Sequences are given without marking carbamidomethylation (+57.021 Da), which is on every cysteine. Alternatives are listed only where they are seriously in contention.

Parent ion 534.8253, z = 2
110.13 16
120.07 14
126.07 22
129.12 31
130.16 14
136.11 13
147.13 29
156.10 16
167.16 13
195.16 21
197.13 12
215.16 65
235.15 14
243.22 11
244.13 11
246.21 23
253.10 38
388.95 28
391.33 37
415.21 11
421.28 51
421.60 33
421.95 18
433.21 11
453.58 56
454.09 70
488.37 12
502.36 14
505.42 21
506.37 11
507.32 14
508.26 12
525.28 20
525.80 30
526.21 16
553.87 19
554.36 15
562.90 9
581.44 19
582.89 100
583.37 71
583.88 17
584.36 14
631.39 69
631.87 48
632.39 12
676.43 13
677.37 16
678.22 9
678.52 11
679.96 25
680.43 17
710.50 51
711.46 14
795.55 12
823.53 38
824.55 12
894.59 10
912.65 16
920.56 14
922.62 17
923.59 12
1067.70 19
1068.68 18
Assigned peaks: {"129.12": "a_1", "147.13": "y_1", "246.21": "y_2", "488.37": "y_4", "525.80": "precursor-H2O++", "581.44": "b_5", "710.50": "b_6", "711.46": "b_6 isotope", "795.55": "y_7-H2O or a_7", "823.53": "b_7", "824.55": "b_7 isotope", "894.59": "y_8-H2O or a_8", "912.65": "y_8", "922.62": "b_8", "923.59": "b_8 isotope"}
Call: RVPIDEIVK (0.99)
Mods: none
Theoretical neutral mass: 1067.6339 Da
Precursor mass error: +2.0 ppm
Intensity explained: 21%
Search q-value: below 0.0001
Measured neutral mass: 1067.636 Da

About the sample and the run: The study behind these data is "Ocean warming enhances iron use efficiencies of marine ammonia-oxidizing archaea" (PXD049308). Sample source (organism): Nitrosopumilus maritimus SCM1. Sample conditions: strain: SCM1; material: whole cells; medium: trace metal clean medium with 1 mM ammonia. The protease used was trypsin. Instrument: Orbitrap Fusion. Expect fragment mass errors of up to 0.5 m/z.